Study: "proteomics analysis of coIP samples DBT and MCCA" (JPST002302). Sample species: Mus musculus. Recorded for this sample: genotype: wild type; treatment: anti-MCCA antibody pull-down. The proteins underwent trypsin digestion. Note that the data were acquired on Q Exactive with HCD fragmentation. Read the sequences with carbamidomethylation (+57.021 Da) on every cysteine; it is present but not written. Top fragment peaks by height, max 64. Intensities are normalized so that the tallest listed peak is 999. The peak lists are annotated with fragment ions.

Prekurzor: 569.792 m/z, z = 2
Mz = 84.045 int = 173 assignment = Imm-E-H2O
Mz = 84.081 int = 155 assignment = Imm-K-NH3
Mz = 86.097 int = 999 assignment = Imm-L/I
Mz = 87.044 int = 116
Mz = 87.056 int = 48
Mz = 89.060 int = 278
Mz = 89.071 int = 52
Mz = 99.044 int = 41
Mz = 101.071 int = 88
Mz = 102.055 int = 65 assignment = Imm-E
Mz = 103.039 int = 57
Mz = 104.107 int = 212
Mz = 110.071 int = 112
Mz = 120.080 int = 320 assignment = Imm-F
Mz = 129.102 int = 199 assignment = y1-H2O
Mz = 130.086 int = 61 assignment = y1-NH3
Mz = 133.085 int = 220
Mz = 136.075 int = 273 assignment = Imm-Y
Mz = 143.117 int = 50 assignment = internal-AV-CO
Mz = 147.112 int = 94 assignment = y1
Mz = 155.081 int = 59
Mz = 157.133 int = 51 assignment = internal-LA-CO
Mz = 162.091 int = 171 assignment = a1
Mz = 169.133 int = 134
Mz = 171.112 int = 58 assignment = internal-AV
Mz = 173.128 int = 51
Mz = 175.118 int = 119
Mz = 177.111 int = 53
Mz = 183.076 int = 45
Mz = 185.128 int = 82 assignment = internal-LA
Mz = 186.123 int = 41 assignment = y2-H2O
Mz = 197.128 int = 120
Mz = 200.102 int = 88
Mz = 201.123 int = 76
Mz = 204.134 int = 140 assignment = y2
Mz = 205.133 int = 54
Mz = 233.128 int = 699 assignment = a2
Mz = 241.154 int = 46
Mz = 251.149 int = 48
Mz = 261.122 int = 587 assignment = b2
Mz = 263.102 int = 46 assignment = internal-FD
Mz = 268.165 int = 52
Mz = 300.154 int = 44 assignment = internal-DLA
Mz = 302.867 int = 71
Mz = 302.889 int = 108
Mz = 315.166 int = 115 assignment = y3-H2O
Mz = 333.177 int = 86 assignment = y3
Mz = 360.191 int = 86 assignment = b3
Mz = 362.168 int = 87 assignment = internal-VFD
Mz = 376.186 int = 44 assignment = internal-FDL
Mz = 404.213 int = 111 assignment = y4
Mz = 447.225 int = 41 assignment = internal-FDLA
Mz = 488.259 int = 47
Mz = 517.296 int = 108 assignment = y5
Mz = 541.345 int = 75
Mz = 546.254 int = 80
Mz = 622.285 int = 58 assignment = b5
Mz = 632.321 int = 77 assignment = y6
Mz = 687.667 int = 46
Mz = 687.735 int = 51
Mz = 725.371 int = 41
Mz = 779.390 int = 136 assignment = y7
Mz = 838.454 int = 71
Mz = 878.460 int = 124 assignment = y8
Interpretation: [+26.0157]-YAVFDLAEGK
Assignment confidence: leaning, 80%